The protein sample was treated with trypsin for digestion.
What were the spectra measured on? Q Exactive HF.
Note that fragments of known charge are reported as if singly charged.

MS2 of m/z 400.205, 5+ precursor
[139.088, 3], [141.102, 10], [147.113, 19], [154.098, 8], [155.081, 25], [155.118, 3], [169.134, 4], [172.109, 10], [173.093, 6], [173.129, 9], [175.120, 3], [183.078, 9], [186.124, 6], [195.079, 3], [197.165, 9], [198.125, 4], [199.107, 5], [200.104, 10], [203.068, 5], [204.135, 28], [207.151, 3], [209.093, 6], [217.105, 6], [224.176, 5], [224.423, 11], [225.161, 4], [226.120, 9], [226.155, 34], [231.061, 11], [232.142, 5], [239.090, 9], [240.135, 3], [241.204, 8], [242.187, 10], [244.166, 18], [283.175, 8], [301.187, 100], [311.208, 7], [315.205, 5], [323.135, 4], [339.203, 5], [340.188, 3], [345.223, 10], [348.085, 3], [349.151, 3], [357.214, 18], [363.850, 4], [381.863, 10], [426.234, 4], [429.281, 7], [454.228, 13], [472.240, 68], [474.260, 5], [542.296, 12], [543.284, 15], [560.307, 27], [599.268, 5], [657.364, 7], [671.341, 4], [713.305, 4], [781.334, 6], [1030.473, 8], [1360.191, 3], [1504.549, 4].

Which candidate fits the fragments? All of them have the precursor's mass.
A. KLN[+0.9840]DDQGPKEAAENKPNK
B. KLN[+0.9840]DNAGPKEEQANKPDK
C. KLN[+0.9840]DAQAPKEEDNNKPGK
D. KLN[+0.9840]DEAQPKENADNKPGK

It's C: KLN[+0.9840]DAQAPKEEDNNKPGK. How many b and y ions does each candidate match? 4 for A, 4 for B, 11 for C and 7 for D.

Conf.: fairly high, 95%
Ion assignments: y3 301.187, b4 472.240, internal PK 226.155, y2 204.135, internal PG 155.081, y1 147.113, b3 357.214, b5 543.284, b4-H2O 454.228, internal N[+0.9840]D 231.061, internal AQ 200.104, internal AQ-CO 172.109, b2 242.187, y9 1030.473, y3-H2O 283.175, y6 657.364, y4 429.281, y2-H2O 186.124, b2-H2O 224.176, internal PKEED 599.268, b3-H2O 339.203, internal N[+0.9840]D-CO 203.068, b6 671.341, b2-NH3 225.161, internal APKE 426.234, internal PKEEDN 713.305, b3-NH3 340.188